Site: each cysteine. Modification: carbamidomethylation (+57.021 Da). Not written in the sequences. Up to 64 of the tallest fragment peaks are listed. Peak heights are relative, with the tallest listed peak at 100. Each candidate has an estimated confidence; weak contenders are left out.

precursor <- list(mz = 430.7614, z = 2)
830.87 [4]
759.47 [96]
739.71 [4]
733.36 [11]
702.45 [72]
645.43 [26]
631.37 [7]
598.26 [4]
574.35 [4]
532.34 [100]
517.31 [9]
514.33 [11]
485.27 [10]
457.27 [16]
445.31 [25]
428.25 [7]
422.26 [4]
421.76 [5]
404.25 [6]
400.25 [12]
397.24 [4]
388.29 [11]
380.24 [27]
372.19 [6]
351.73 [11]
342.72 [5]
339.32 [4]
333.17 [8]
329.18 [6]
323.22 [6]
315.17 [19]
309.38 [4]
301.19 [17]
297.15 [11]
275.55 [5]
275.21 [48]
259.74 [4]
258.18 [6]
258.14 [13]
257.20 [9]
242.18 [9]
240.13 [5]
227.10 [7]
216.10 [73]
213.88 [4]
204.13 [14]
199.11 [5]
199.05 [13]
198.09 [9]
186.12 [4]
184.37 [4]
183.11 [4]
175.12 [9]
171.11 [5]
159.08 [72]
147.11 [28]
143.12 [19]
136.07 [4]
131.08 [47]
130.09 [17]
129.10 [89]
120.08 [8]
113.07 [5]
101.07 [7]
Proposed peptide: TGGLSGIKK
Certainty: high, 99%
Modified residues: none | Theoretical neutral mass: 859.5127 Da | Precursor mass error: -5.2 ppm | Matched intensity: 79% | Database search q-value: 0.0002 | Protein's organism: Flavobacterium johnsoniae | Observed mass: 859.508 Da | Stretches of unproven order: none
Peak annotations: y1 at 147.11, y2 at 275.21, y3 at 388.29, y4 at 445.31, y5 at 532.34, y6 at 645.43, y6++ at 323.22, y7 at 702.45, y7++ at 351.73, y8 at 759.47, y8++ at 380.24, b2 at 159.08, b3 at 216.10, b4 at 329.18, y1-H2O at 129.10, y1-NH3 at 130.09, y2-H2O at 257.20, y2-NH3 at 258.18, y5-H2O at 514.33, y7-H2O++ at 342.72, b3-H2O at 198.09, a2 at 131.08, a4 at 301.19, parent-H2O++ at 421.76, int. GL-CO at 143.12, int. GL at 171.11, int. GLS-H2O at 240.13, int. IK at 242.18, int. GLS at 258.14, int. GGLS at 315.17

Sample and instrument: The specimen is from Flavobacterium johnsoniae UW101. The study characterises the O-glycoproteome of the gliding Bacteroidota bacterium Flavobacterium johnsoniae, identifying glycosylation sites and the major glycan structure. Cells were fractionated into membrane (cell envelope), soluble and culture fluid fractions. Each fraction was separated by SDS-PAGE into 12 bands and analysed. Sample details: strain: UW101; material: soluble fraction; extract: SDS-PAGE gel bands, trypsin digest. Proteins were digested with trypsin. What were the spectra measured on? Orbitrap Fusion Lumos.